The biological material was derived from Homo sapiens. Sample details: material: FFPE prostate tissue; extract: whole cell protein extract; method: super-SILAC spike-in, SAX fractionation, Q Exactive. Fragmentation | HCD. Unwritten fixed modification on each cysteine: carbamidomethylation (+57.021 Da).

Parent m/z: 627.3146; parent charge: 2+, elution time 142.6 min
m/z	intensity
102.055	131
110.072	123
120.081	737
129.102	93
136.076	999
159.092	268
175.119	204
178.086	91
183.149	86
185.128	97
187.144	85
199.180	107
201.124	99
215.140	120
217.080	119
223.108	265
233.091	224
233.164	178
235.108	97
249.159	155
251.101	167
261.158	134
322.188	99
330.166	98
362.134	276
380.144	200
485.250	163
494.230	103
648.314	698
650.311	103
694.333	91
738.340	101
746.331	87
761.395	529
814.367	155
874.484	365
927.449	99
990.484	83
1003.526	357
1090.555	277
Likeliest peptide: YSELIYYFR
Posterior probability: 0.99
PTMs: none; Calculated monoisotopic mass: 1252.6128 Da; Protein's organism: Homo sapiens; Observed mass: 1252.615 Da; Residues whose order the peaks leave open: none
Matched peaks:
175.119 y1
322.188 y2
485.250 y3
648.314 y4
761.395 y5
874.484 y6
1003.526 y7
1090.555 y8
251.101 b2
380.144 b3
233.091 b2-H2O
362.134 b3-H2O
223.108 a2
217.080 int. SE
330.166 int. SEL
102.055 immonium E
120.081 immonium F
136.076 immonium Y